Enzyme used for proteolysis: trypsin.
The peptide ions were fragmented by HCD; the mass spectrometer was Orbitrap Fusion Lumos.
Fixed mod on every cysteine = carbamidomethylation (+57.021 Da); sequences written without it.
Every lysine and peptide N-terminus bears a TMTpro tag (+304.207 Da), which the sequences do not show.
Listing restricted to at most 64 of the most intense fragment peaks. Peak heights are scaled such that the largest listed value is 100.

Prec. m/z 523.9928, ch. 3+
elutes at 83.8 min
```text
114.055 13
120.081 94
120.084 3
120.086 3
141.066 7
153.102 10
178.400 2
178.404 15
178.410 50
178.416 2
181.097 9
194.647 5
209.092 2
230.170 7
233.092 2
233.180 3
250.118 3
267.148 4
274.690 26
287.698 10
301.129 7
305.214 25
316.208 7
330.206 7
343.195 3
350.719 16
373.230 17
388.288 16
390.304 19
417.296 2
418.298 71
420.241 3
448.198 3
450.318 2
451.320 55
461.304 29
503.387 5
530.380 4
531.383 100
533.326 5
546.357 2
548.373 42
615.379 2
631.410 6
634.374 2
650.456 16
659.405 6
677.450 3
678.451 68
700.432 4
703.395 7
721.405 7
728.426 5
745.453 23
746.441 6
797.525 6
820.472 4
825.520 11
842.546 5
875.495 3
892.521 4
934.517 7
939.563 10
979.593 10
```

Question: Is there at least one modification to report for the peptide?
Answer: Yes, list dehydration on T6.

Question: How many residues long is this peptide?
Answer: The peptide is 8 residues long.

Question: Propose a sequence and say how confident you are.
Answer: ILFFNT(-18.01)PK (fairly high, 90%)

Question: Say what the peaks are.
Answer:
120.081  F immonium
153.102  internal-T(-18.01)P-CO
181.097  internal-T(-18.01)P
274.690  y2++
305.214  cleaved tag
316.208  y3++
373.230  y4++
390.304  a1
418.298  b1
451.320  y1
503.387  a2
531.383  b2
548.373  y2
631.410  y3
650.456  a3
678.451  b3
728.426  y4-NH3
745.453  y4
797.525  a4
825.520  b4
875.495  y5-NH3
892.521  y5
939.563  b5

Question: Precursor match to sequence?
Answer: theoretical_mz=523.9931; error=-0.6 ppm.

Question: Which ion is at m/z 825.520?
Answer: What appears at m/z 825.520 is b4, namely the first 4 residues (ILFF), charge 1+.